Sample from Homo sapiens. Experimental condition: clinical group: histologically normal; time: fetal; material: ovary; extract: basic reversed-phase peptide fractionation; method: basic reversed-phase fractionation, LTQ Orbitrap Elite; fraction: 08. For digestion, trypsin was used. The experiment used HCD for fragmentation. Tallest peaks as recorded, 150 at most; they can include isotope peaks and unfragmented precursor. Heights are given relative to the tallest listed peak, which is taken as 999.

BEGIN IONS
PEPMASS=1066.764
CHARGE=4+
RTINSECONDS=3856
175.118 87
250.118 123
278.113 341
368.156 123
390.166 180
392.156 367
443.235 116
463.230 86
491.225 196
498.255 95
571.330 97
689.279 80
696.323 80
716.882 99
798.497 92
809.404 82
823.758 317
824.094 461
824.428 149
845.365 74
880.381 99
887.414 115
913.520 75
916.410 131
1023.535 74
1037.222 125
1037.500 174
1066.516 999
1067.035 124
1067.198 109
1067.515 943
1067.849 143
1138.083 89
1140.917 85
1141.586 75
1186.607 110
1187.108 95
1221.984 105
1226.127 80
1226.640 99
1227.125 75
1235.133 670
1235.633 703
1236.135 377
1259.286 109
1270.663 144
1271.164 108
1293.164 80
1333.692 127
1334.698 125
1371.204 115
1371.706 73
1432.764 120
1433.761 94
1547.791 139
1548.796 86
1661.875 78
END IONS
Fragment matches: 1235.633 (y24++ iso1), 1235.133 (y24++), 824.094 (y24+++ iso1), 1236.135 (y24++ iso2), 392.156 (b3), 278.113 (b2), 823.758 (y24+++), 491.225 (b4), 390.166 (int. PYE), 824.428 (y24+++ iso2), 1270.663 (y25++), 1547.791 (y15), 1333.692 (y13), 1334.698 (y13 iso1), 250.118 (a2), 1432.764 (y14), 443.235 (y5), 1186.607 (y23++), 1271.164 (y25++ iso1), 716.882 (y14++), 880.381 (b7), 571.330 (y6), 498.255 (int. PDSVV), 1187.108 (y23++ iso1), 1433.761 (y14 iso1), 798.497 (y8), 1138.083 (y22++), 175.118 (y1), 463.230 (a4), 1548.796 (y15 iso1), 689.279 (int. PYEPDS), 1226.127 (y24-H2O++), 913.520 (y9)
Sequence: NYNVPYEPDSVVM[Oxidation]AEAPPGVETDLIDVGFTDDVKKGGPGR (probable)
Modified residues: oxidation on M13
Formula: C187H287N47O65S
Intensity explained: 59%
Measured neutral mass: 4263.027 Da